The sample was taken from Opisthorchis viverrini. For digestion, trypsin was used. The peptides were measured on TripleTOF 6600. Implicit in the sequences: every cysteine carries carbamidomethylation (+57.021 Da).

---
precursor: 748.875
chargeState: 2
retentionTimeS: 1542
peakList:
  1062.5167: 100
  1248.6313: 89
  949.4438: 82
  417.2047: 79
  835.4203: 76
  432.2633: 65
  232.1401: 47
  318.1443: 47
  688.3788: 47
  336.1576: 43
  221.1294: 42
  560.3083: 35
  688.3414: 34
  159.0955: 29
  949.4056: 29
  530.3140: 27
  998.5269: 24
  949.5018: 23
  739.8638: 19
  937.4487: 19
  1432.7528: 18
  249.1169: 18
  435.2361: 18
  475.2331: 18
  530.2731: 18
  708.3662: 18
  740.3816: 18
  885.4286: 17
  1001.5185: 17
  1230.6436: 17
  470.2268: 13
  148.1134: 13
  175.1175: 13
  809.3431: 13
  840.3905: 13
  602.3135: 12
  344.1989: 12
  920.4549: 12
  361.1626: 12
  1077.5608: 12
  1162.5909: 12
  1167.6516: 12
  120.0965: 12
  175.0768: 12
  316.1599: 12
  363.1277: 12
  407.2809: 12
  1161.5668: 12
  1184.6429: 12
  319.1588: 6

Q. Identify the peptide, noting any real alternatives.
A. TFSVLNM[Oxidation]GAQSLGR
Est. probability: 0.99

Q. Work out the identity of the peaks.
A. y1 175.1175 | a2 221.1294 | y2 232.1401 | b3-H2O 318.1443 | b3 336.1576 | y4 432.2633 | y9++ 475.2331 | y5 560.3083 | y7 688.3788 | prec-H2O++ 739.8638 | y8 835.4203 | b9 937.4487 | y9 949.4438 | y10 1062.5167 | y12-CH4SO 1184.6429 | y12-H2O 1230.6436 | y12 1248.6313

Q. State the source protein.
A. ABC transporter, ATP-binding protein (T265_13344, A0A075A1W2), residues 902 to 915.